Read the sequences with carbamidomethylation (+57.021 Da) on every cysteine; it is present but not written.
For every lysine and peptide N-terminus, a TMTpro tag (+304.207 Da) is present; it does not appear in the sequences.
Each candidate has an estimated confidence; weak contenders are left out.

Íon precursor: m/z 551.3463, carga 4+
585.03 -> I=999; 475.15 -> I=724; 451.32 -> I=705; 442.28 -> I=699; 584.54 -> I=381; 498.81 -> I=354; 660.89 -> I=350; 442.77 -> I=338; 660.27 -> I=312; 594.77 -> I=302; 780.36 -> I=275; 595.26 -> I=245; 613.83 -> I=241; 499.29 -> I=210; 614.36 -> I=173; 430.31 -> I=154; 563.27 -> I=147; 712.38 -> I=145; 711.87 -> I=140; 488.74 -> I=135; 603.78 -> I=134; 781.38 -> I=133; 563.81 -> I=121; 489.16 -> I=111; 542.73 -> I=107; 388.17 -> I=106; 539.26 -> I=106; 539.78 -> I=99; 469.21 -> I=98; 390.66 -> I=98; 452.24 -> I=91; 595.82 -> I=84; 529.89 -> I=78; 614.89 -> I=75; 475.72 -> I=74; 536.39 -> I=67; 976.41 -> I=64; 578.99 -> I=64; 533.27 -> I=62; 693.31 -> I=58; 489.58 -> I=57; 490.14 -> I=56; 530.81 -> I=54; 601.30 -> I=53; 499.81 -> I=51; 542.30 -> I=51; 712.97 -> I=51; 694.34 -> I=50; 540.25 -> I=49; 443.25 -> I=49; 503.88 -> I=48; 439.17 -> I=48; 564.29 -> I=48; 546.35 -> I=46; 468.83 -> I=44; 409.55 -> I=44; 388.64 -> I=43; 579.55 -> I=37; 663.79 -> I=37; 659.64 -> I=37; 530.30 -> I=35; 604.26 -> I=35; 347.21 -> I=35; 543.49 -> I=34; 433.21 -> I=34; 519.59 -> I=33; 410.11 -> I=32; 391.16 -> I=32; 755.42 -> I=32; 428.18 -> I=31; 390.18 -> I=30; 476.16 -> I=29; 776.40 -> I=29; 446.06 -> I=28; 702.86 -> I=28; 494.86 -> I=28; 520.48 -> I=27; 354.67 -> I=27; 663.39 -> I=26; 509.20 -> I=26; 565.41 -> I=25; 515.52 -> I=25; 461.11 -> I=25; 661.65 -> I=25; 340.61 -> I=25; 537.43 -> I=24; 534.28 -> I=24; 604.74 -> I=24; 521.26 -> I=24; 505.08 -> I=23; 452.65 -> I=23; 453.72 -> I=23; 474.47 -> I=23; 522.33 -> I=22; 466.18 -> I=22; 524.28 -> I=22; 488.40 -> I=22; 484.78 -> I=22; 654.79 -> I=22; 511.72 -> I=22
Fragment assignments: 451.32 -> y1, 442.28 -> y2++, 498.81 -> y3++, 563.27 -> y4++, 613.83 -> y5++, 712.38 -> y7++, 546.35 -> b3, 693.31 -> b4, 780.36 -> b5, 976.41 -> b7, 488.74 -> b7++, 539.26 -> b8++, 603.78 -> b9++, 660.27 -> b10++, 430.31 -> b6-H2O++, 594.77 -> b9-H2O++, 475.15 -> b2 or y7+++, 452.24 -> y1 iso1, 781.38 -> b5 iso1
Match: AVAFSPVTELKK
Reliability: 99%
Lower-ranked matches: none found
Mods: only the fixed ones
Formula: C84[13C]21H175N17[15N]6O26
Calculated mass: 2201.3605 Da
Precursor error: -2.0 ppm
Bond coverage: 8 of 11
Source protein: ATP-dependent 6-phosphofructokinase, liver type (PFKL, P17858)
Protein's organism: Homo sapiens
Measured neutral mass: 2201.356 Da
Stretches of unproven order: A1-A3, P6-V7

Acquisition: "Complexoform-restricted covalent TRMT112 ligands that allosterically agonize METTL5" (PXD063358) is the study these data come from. Organism of origin: Homo sapiens. Sample details: strain: Ramos; material: cells; extract: streptavidin enrichment of probe-labelled proteins (protein-directed ABPP); method: TMT multiplex, MS3, Orbitrap; multiplexed conditions: DMSO or competitors FWG-1A, FWG-1B, FWG-2A, FWG-2B (50 µM, 3 h) followed by alkyne probes FWG-3A, FWG-3B, FWG-4A, FWG-4B (10 µM, 1 h); fraction: 10. The digesting enzyme was trypsin. The fragments were produced by CID. Fragment tolerance: 0.5 m/z.